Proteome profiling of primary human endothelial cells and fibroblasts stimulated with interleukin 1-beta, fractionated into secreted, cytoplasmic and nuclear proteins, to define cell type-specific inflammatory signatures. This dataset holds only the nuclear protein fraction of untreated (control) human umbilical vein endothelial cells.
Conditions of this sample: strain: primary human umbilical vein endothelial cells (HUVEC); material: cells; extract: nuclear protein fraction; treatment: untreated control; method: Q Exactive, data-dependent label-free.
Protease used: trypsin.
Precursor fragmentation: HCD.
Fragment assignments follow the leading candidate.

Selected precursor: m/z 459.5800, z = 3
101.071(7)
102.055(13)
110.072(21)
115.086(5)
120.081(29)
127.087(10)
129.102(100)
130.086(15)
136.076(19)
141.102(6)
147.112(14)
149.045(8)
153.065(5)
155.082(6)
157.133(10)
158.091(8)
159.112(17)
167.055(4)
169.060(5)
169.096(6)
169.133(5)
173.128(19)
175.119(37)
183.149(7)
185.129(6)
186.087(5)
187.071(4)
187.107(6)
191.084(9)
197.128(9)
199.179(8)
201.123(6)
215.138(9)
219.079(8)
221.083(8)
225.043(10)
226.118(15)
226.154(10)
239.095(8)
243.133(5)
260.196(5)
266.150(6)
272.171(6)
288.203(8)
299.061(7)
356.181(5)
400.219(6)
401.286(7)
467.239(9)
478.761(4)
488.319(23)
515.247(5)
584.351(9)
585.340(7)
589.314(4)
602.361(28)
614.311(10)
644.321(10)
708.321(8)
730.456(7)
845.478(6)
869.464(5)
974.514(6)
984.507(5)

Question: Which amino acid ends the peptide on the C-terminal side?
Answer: R, arginine.

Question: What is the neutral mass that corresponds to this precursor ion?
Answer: Result 1375.718 Da; calc: (m/z − 1.00728) × 3.

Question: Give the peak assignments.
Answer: 175.119 y1+ +R, 288.203 y2+ +L, 401.286 y3+ +L, 488.319 y4+ +S, 602.361 y5+ +N, 730.456 y6+ +K, 845.478 y7+ +D, 219.079 b2+ +M[+15.9949]A, 158.091 y1-NH3+, 584.351 y5-H2O+, 585.340 y5-NH3+, 478.761 y8-H2O++, 155.082 b2-CH4SO+, 226.118 b3-CH4SO+, 191.084 a2+, 102.055 E immonium

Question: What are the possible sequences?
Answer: M[+15.9949]AALEDKNSLLR
Confidence in the match: 0.99

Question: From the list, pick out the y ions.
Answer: y1, y2, y3, y4, y5, y6 and y7.